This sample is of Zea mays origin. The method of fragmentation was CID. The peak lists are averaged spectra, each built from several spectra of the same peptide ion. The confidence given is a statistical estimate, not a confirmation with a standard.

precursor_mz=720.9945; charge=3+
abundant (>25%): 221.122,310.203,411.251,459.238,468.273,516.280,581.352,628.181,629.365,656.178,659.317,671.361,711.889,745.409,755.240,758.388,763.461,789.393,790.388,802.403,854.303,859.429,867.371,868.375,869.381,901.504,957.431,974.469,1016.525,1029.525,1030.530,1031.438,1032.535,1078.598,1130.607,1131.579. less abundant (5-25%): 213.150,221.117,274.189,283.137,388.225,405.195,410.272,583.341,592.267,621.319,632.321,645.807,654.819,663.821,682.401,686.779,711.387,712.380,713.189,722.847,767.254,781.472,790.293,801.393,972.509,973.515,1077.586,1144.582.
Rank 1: DM[Oxidation]DDYVVYGLNAC[Carbamidomethyl]LQNVR [high]
Elemental formula: C91H141N25O32S2 | Order not fixed by the main ion series: D1-Y5, G9-L10, N11-A12, N16-R18
Fragment matches:
- y3 +NVR, 388.23
- y4 +Q, 516.28
- y5 +L, 629.37
- y6 +C[Carbamidomethyl], 789.39
- y8 +NA, 974.47
- y10 +GL, 1144.58
- b5, 656.18
- b6 +V, 755.24
- b7 +V, 854.30
- y11-NH3²⁺, 645.81
- a5, 628.18